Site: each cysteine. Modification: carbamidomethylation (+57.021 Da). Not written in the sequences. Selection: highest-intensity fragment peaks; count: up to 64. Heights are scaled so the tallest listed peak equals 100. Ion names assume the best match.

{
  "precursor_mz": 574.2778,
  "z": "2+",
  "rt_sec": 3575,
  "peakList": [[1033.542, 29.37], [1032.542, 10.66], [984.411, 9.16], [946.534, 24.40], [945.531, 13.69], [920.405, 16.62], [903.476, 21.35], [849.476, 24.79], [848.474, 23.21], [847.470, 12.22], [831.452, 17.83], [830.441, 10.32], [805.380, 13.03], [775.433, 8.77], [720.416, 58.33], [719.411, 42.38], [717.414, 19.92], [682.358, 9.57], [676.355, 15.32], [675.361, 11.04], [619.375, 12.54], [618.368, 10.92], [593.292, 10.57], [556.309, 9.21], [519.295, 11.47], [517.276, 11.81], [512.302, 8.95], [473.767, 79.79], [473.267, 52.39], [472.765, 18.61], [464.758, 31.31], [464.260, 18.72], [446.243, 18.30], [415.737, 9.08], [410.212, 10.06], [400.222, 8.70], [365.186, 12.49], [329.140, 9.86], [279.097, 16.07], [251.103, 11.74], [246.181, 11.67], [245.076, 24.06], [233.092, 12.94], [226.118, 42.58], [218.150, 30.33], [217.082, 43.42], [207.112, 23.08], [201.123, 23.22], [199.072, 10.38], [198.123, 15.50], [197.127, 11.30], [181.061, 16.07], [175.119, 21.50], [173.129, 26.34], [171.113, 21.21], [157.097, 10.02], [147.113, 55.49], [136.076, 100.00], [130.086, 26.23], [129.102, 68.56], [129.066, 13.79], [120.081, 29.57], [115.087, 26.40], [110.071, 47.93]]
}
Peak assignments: 129.102 [y1-H2O], 130.086 [y1-NH3], 147.113 [y1], 201.123 [y2-NH3], 217.082 [a2], 218.150 [y2], 245.076 [b2], 717.414 [y7], 903.476 [y9]
Top hit: DEGEGTVELAK (0.90)
PTMs: none; Chemical formula: C47H78N12O21; Precursor mass error: +0.5 ppm; Bond coverage: 4 of 10; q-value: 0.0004; Source protein: Rho GTPase-activating protein 22 (Arhgap22, Q8BL80); Protein's organism: Mus musculus; Precursor neutral mass: 1146.541 Da; Stretches of unproven order: D1-E2, G3-E4, G5-L9

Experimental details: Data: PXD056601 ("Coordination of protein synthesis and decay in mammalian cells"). Derived from Mus musculus. Enzyme: trypsin. Precursors were fragmented using HCD; instrument: Orbitrap Exploris 480.